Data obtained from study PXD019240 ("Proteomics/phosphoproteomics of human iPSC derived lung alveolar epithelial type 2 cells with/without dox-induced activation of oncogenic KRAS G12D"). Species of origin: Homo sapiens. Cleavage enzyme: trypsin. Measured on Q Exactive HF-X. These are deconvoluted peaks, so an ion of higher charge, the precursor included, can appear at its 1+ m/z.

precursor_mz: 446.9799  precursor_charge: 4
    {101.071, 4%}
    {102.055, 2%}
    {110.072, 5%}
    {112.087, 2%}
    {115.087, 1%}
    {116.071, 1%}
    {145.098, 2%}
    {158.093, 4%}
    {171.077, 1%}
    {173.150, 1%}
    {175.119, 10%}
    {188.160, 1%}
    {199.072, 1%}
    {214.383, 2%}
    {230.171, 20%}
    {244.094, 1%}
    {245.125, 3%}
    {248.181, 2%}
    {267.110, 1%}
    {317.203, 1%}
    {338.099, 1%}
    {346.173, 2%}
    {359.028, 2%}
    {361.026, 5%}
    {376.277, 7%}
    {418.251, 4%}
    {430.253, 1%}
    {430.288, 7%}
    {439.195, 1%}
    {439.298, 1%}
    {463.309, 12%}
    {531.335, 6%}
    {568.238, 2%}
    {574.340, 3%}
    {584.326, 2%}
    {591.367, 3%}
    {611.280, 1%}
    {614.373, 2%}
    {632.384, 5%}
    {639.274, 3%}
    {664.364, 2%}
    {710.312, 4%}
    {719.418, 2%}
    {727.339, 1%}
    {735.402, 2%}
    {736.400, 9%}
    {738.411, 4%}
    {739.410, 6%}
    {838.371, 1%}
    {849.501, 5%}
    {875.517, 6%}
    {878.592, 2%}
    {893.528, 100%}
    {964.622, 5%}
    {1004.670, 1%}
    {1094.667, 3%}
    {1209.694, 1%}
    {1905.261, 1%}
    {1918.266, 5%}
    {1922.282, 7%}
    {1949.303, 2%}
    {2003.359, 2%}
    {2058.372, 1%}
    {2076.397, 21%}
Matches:
1. TAEHEAAQQDLQSK[TMT6plex] (prob. 0.90)
Elemental formula: C71[13C]4H122N21[15N]O28
Theoretical neutral mass: 1783.8903 Da
Precursor mass error: +0.1 ppm
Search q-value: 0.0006
Taxon: Homo sapiens
Residues the ladder does not order: T1-H4, Q9-L11
What each peak is: 230.171 whole tag; 463.309 y2; 376.277 y1; 110.072 Imm-H; 710.312 b7; 101.071 Imm-Q; 639.274 b6; 591.367 y3; 574.340 y3-NH3; 145.098 a2; 102.055 Imm-E; 568.238 b5; 611.280 a6; 838.371 b8; 439.195 b4